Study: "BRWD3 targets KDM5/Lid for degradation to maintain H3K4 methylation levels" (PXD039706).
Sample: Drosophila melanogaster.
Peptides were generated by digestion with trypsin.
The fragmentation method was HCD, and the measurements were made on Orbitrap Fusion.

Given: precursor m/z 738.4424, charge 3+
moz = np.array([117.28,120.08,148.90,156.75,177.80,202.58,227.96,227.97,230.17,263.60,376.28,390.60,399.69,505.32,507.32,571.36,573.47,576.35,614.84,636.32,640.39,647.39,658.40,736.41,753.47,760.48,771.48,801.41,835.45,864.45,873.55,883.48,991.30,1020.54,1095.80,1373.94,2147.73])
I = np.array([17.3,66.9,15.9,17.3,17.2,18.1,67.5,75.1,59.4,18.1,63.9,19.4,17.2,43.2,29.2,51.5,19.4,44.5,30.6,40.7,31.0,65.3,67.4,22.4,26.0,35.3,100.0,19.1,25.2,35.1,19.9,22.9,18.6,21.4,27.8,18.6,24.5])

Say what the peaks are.
230.17 whole tag; 376.28 y1; 505.32 y2; 571.36 b3; 576.35 y3; 640.39 b4-H2O; 647.39 y4; 658.40 b4; 753.47 b5-H2O; 760.48 y5; 771.48 b5; 873.55 y6

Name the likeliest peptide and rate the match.
[TMT6plex]-DLLSLPTGNSLLLAAEK[TMT6plex]
Estimated confidence: 0.99